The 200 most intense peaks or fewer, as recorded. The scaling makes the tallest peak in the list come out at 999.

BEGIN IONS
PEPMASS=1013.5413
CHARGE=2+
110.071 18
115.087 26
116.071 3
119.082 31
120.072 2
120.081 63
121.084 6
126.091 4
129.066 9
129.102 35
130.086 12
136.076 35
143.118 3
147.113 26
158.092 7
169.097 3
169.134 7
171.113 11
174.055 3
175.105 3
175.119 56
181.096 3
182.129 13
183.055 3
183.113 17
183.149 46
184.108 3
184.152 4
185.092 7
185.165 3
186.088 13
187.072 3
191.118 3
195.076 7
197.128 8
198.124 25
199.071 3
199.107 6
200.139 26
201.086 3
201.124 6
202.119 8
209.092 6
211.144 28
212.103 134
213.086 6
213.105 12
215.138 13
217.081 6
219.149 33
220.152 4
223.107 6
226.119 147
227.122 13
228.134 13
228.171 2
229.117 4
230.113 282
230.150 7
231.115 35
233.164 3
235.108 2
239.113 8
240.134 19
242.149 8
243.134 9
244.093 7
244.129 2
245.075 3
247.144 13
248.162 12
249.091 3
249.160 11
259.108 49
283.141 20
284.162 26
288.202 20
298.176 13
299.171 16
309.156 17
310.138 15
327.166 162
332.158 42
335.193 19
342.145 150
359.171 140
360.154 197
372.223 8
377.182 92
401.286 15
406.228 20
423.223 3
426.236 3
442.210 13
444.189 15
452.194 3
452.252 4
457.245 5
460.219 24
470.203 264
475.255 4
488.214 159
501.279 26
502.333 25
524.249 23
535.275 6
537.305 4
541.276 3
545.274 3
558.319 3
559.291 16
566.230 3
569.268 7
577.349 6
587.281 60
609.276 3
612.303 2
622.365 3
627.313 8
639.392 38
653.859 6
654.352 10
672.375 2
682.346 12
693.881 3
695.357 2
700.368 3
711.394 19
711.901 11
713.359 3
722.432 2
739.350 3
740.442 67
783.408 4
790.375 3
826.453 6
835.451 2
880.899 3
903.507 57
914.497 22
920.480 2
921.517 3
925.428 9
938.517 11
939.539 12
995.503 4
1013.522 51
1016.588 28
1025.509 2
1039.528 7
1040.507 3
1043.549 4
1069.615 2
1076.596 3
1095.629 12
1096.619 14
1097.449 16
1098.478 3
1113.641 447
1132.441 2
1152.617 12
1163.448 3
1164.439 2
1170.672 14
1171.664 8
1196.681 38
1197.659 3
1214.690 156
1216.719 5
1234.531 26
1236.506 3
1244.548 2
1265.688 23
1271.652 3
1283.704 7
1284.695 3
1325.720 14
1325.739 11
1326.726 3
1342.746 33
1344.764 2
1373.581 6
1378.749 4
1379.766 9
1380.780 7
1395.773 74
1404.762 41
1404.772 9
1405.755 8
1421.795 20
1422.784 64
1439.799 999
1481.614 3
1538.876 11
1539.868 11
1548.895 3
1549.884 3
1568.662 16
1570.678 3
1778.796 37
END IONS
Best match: (-17.03)-QFTQVPQTPLYTHTLLR
Reliability: confident
Mods: cyclisation to pyroglutamate on the N-terminus | Molecular formula: C94H144N24O26 | Mass error: -0.2 ppm | Explained intensity: 78% | Bonds covered: 15 of 16
Peak labels:
H immonium 110.071
F immonium 120.081
F immonium M+1 121.084
Y immonium 136.076
y1-NH3+ 158.092
internal VP-CO 169.134
internal TP-CO 171.113
y1+ 175.119
internal TP-H2O 181.096
internal PL-CO 183.149
internal PL-CO M+1 184.152
internal VP 197.128
internal PQ-CO 198.124
internal TP 199.107
internal QV-CO 200.139
internal TQ-CO 202.119
internal PL 211.144
internal TQ-H2O 212.103
internal TQ-H2O M+1 213.105
internal TL 215.138
internal PQ 226.119
internal PQ M+1 227.122
internal QV 228.134
internal TQ 230.113
internal TQ M+1 231.115
internal TH 239.113
b2+ 259.108
y2+ 288.202
internal PQT-H2O 309.156
internal PQT 327.166
a3+ 332.158
b3-H2O+ 342.145
internal FTQ-H2O 359.171
b3+ 360.154
internal FTQ 377.182
y3+ 401.286
internal TQVP 426.236
a4+ 460.219
b4-H2O+ 470.203
internal TPLY 475.255
b4+ 488.214
y4+ 502.333
internal PQTPL 537.305
a5+ 559.291
b5-H2O+ 569.268
b5+ 587.281
y5-NH3+ 622.365
y5+ 639.392
internal PQTPLY 700.368
y12-H2O++ 711.394
y12-H2O++ M+1 711.901
internal PLYTHT 713.359
y6-H2O+ 722.432
y6+ 740.442
y7+ 903.507
y8+ 1016.588
y9-H2O+ 1095.629
y9-NH3+ 1096.619
y9+ 1113.641
y10-H2O+ 1196.681
y10-NH3+ 1197.659
y10+ 1214.690
y11-NH3+ 1325.720
y11-NH3+ M+1 1326.726
y11+ 1342.746
y12-H2O+ 1421.795
y12-NH3+ 1422.784
y12+ 1439.799
y13+ 1538.876
y13+ M+1 1539.868

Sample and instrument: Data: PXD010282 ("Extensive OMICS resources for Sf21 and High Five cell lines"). The study covers Spodoptera frugiperda and Trichoplusia ni. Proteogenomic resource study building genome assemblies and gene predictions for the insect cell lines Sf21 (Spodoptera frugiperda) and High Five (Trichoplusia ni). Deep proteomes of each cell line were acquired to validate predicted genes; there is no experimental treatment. Conditions of this sample: strain: Sf21; material: cells; extract: tryptic peptides, high pH reversed-phase prefractionated; method: MaxQuant Andromeda peak list, HCD FTMS. The sample was digested using trypsin. Fragment m/z values are singly charged equivalents where a charge could be assigned, and as recorded otherwise.